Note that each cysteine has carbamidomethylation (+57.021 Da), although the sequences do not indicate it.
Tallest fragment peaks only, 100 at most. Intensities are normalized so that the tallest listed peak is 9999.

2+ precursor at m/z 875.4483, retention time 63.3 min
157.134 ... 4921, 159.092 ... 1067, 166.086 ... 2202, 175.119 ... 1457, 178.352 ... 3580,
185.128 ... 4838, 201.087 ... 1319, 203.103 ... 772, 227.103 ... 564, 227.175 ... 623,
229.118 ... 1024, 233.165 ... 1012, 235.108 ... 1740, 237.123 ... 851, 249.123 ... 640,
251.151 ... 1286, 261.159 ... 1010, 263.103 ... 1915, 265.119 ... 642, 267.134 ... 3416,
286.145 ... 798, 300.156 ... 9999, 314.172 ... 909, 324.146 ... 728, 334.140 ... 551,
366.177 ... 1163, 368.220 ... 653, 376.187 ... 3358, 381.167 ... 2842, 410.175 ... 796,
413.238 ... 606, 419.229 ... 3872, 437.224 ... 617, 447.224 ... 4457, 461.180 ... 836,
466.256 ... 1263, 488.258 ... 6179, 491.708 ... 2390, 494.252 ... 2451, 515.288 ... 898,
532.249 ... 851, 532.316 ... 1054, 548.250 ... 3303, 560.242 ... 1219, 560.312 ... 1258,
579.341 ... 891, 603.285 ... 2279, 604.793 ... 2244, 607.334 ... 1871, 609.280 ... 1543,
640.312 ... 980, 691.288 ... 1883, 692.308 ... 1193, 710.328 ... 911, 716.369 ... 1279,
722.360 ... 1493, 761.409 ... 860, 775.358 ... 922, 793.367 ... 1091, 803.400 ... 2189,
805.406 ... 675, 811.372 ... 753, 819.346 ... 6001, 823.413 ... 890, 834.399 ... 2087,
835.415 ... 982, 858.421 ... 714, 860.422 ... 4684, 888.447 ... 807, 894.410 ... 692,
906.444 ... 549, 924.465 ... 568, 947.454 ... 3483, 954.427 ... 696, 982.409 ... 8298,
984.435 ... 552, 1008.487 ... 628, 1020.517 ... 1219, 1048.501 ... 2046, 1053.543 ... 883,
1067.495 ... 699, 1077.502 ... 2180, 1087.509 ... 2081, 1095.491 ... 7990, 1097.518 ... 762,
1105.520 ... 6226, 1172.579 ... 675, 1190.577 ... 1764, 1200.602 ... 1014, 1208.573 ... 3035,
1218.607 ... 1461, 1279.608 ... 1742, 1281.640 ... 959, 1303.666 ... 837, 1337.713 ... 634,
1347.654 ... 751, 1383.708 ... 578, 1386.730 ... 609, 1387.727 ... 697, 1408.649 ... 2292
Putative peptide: ALDFILGWHLDTTTF (confidence 0.99)
Mods: none | Neutral mass: 1748.882 Da | Termini: one end was not made by the enzyme
Interpreted peaks:
mz,ion
157.134,a2
159.092,Imm-W
166.086,y1
185.128,b2
249.123,y2-H2O
267.134,y2
300.156,b3
366.177,internal HLD
376.187,internal LDF
381.167,internal GWH
419.229,a4
447.224,b4
494.252,internal LGWH
532.316,a5
560.312,b5
834.399,y7
1053.543,b9
1077.502,y9
1172.579,y10-H2O
1190.577,y10
1303.666,y11

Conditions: Organism: Arabidopsis thaliana. Total protein from 11-day-old whole seedlings, chloroform-methanol precipitation, urea lysis, DTT/iodoacetamide, overnight tryptic digestion, C18 desalting; label-free LC-MS/MS on an Orbitrap Fusion Lumos. Experimental condition: material: whole seedlings; time: 11 days old. Enzyme: trypsin. Tandem mass spectra were obtained on Orbitrap Fusion Lumos by means of HCD fragmentation.